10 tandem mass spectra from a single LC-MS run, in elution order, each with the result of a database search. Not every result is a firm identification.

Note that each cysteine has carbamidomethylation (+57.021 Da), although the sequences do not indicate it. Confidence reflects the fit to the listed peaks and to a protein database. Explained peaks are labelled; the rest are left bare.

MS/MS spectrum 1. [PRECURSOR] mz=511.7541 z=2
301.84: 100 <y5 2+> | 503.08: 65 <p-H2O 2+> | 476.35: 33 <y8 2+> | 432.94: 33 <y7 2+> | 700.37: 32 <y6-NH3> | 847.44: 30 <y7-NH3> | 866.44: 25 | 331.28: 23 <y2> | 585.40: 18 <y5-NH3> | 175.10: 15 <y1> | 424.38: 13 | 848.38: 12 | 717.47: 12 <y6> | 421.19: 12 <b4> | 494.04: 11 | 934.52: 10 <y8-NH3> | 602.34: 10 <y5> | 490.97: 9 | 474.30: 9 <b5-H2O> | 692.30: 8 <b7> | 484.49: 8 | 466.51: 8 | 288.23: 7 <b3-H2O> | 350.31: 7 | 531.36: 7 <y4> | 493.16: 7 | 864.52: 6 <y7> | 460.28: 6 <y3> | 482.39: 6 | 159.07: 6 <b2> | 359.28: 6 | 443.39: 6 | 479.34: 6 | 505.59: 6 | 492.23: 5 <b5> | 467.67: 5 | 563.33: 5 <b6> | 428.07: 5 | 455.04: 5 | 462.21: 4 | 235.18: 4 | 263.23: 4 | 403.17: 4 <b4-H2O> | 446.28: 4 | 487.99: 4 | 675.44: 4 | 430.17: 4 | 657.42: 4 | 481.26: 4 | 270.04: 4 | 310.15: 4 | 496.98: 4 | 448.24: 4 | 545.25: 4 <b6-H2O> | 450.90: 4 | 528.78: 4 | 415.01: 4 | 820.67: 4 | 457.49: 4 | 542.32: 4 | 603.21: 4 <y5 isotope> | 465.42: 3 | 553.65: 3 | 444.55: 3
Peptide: ASFDAAERR
Confidence: near certain

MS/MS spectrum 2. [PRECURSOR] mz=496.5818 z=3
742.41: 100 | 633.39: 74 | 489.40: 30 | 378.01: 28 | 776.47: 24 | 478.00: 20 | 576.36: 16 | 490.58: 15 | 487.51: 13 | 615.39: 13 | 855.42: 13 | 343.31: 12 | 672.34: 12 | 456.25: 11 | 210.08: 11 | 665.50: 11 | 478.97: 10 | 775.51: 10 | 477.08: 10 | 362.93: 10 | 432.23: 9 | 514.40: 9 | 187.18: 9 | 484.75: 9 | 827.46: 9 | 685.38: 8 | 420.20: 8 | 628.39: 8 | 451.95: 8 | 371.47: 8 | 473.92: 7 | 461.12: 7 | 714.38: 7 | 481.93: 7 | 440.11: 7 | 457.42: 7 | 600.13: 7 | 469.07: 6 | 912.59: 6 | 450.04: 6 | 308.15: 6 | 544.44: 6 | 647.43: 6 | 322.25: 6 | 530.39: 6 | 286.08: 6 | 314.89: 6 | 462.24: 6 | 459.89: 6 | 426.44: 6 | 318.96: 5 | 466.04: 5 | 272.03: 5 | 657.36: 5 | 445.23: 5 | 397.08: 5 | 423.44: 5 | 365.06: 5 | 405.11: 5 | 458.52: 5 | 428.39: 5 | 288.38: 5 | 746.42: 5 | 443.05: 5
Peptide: no confident match

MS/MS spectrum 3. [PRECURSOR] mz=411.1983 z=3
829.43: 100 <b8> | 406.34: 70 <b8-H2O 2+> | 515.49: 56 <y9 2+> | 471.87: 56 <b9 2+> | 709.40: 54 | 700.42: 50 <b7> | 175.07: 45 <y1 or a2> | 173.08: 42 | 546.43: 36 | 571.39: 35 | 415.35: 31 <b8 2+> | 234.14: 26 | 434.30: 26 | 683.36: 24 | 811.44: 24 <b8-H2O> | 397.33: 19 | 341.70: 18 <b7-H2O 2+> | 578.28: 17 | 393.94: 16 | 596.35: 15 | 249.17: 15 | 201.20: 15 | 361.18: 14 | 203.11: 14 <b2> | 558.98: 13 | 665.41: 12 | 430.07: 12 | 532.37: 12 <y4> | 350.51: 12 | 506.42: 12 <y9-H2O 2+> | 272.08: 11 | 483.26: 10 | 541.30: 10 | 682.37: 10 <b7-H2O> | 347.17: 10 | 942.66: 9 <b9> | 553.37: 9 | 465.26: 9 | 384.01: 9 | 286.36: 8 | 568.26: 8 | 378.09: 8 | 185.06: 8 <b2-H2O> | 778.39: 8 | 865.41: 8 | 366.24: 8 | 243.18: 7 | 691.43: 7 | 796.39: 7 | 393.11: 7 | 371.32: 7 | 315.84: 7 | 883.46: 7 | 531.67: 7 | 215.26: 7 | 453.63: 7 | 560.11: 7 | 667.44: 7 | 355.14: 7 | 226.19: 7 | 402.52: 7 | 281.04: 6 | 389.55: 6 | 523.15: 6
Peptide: SDVVSPDELDR
Confidence: likely

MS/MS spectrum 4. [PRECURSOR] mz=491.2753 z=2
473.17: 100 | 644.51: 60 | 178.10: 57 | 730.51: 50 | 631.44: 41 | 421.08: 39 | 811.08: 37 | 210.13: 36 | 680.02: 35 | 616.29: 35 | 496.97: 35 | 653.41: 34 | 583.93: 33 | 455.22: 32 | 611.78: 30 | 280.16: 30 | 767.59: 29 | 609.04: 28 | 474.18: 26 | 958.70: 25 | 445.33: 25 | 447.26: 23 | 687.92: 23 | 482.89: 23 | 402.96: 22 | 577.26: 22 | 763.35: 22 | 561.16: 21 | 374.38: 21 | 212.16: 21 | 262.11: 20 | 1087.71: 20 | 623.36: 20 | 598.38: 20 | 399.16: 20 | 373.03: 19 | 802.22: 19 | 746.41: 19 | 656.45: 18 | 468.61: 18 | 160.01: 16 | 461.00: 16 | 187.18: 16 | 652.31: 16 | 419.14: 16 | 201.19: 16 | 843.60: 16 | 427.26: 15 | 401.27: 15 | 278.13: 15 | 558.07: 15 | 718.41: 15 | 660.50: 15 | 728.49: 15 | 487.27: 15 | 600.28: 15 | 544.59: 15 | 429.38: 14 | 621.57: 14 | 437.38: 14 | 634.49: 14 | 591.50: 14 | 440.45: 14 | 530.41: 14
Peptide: unassigned

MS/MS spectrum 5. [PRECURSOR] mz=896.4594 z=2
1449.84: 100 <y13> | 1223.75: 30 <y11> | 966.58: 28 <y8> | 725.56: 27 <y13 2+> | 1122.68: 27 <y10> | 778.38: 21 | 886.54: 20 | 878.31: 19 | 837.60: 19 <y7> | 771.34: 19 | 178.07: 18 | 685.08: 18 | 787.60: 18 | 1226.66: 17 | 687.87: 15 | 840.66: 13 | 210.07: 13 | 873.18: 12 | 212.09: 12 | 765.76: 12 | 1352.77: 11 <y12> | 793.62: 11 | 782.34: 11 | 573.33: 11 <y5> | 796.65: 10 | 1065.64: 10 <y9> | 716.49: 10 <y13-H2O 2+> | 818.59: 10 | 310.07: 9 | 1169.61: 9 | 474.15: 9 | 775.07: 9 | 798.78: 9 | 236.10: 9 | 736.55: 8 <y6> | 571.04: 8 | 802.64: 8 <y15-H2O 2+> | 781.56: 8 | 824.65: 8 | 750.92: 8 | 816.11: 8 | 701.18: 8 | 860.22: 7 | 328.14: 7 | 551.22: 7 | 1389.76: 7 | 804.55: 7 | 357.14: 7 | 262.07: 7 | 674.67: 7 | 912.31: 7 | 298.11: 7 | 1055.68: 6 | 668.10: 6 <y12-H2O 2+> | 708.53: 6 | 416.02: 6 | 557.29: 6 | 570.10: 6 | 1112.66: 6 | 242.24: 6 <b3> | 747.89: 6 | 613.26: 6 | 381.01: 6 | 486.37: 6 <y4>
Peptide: AVATPETGVETYSPTLR
Confidence: near certain

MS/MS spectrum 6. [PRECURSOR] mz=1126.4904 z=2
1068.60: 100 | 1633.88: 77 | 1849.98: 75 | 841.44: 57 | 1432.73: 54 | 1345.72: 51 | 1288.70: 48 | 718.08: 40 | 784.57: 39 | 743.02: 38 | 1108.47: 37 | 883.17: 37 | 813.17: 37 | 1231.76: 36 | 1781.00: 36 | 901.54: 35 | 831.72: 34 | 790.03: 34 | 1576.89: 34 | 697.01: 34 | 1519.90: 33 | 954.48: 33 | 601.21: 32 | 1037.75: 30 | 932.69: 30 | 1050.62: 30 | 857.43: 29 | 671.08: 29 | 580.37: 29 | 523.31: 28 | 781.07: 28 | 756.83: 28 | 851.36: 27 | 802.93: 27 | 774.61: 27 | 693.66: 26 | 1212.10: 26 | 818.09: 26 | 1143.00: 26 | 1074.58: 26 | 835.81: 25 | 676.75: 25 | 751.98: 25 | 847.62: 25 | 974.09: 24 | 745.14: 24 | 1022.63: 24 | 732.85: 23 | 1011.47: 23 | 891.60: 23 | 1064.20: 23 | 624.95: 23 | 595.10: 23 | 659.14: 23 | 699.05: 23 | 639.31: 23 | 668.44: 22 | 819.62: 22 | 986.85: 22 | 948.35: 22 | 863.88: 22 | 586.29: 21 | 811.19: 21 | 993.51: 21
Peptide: unassigned

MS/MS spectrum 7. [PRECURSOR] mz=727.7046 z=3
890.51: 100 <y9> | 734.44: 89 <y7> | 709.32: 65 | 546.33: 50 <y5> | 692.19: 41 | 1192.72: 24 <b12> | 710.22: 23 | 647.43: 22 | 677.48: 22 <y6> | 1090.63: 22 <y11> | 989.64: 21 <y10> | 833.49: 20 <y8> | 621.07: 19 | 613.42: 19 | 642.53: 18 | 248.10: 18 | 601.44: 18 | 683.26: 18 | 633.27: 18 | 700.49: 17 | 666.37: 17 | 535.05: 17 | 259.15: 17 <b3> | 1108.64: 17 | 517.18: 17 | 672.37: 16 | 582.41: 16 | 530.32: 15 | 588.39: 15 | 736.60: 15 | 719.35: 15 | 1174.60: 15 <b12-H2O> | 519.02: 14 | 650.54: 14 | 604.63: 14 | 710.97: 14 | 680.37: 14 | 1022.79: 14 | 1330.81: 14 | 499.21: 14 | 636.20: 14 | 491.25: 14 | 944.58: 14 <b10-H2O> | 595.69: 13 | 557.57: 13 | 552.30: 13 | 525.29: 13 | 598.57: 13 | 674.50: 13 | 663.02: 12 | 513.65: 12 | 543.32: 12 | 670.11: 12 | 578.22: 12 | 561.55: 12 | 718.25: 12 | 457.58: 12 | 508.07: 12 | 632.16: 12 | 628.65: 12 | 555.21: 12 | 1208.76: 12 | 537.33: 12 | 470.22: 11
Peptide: SNGILFATGTETVGVGMGQVSR
Confidence: very likely

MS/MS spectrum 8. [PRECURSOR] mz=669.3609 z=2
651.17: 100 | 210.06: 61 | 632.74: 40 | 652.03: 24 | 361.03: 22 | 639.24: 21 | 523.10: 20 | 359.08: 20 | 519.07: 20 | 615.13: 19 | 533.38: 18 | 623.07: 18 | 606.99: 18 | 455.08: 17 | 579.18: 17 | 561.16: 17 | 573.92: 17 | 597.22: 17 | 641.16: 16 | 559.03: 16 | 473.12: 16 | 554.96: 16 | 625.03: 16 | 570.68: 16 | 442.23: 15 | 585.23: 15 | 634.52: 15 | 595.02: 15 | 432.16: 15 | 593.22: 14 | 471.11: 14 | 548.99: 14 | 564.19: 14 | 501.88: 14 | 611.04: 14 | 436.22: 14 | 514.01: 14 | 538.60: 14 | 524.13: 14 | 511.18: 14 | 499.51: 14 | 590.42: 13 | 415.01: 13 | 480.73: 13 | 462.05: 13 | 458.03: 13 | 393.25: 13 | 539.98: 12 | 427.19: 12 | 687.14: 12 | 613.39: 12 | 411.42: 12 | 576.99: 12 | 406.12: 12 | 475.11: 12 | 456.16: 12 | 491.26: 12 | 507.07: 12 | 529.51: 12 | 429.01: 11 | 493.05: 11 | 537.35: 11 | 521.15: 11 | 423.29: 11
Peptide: not identified

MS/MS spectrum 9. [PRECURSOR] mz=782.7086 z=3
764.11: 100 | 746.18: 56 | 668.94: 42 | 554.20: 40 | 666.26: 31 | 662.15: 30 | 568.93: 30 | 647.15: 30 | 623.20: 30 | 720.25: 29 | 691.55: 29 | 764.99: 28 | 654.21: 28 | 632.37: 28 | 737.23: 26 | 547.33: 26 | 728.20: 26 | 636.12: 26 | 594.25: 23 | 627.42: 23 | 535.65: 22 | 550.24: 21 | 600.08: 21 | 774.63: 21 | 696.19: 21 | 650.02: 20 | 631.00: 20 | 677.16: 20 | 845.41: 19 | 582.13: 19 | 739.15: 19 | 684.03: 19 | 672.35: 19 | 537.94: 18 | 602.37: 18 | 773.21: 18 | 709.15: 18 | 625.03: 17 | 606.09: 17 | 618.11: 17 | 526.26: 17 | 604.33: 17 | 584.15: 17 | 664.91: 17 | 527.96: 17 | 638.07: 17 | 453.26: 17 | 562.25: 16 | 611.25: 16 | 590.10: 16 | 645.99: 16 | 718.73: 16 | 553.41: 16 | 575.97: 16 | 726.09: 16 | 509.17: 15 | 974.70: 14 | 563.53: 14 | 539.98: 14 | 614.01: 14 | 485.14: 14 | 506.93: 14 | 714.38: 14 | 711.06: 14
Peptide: not identified

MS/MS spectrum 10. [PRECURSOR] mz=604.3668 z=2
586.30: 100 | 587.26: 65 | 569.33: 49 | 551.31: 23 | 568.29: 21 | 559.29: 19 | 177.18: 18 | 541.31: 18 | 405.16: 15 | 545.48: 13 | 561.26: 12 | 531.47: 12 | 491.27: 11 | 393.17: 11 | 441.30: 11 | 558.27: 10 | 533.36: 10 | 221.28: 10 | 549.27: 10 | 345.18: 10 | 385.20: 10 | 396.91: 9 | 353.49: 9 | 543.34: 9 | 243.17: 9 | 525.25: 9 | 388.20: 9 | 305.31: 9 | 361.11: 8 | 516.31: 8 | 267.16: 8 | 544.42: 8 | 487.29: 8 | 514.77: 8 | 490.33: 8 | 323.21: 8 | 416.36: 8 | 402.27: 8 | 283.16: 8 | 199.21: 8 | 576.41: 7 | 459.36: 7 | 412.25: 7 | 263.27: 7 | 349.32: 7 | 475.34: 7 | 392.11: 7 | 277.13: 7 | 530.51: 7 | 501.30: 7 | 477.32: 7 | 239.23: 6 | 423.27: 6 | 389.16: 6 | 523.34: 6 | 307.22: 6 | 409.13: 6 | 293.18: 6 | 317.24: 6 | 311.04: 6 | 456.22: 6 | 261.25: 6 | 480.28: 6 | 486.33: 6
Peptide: none found

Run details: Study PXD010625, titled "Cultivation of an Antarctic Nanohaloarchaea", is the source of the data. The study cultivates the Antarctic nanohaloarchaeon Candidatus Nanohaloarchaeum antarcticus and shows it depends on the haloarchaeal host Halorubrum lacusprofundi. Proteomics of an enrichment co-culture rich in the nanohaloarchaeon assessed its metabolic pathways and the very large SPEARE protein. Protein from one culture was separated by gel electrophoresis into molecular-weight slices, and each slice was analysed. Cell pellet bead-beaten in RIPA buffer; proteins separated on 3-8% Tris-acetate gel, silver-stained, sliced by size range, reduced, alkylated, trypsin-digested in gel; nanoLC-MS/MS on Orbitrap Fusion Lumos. Sample details: run type: fraction series; organism: Candidatus Nanohaloarchaeum antarcticus with Halorubrum lacusprofundi (enrichment co-culture); material: cells (whole cell protein extract); extract: SDS-PAGE gel slice, in-gel trypsin digest; fraction: gel slice above 315 kDa. The protease used was trypsin. The mass spectrometer was Orbitrap Fusion Lumos. The fragment scans are low resolution (about ±0.5 m/z).